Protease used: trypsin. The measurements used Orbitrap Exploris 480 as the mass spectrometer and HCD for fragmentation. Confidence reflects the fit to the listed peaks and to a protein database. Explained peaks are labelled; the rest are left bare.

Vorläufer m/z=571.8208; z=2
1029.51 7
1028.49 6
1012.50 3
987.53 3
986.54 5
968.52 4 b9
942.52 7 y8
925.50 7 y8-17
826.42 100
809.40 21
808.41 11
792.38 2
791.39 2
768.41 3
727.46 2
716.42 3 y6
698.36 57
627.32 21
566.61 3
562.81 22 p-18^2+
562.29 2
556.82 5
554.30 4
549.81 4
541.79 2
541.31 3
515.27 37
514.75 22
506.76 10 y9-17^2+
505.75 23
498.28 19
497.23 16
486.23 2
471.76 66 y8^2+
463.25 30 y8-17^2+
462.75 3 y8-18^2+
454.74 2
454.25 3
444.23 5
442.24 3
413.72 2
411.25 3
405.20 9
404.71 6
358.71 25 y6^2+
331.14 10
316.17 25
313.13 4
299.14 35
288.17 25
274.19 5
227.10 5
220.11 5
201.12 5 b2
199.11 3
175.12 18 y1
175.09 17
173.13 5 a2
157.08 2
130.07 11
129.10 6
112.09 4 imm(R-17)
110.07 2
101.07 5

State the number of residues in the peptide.
10 amino acid residues.

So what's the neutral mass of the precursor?
Applying (m/z − 1.00728) × 2 yields 1141.627 Da.

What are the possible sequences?
  LSPEGTINRR (probable)

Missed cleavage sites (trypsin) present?
The missed-cleavage count is 1, with no cut after R9.

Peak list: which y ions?
y1, y6 and y8.